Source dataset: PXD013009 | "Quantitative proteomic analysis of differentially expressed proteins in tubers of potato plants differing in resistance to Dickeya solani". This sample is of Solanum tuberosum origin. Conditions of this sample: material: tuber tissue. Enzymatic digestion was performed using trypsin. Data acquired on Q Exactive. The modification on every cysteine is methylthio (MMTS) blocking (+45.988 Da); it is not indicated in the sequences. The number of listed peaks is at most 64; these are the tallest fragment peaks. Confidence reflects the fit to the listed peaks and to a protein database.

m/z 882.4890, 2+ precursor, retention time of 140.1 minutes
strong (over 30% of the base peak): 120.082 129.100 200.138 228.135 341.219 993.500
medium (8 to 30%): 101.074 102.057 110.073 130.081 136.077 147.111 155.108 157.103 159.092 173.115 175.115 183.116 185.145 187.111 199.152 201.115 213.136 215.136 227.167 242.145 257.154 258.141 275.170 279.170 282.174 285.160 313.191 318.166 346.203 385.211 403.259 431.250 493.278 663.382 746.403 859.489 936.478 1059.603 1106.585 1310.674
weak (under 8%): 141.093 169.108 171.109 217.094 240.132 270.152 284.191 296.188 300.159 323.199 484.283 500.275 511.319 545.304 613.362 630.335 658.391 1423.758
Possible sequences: {"NILLGFLGGSEGLFAQK": "secure"}
Modified residues: none | Theoretical neutral mass: 1762.9618 Da | Bond coverage: 11 of 16 | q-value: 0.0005 | Species: Solanum tuberosum
Assigned peaks: b2 at 228.135 | a2 at 200.138 | b3 at 341.219 | immonium F at 120.082 | y10 at 993.500 | y4 at 493.278 | y1 at 147.111 | y13 at 1310.674 | y6 at 663.382 | y11 at 1106.585 | y2-NH3 at 258.141 | y9 at 936.478 | y2 at 275.170 | b5 at 511.319 | y14 at 1423.758 | b6 at 658.391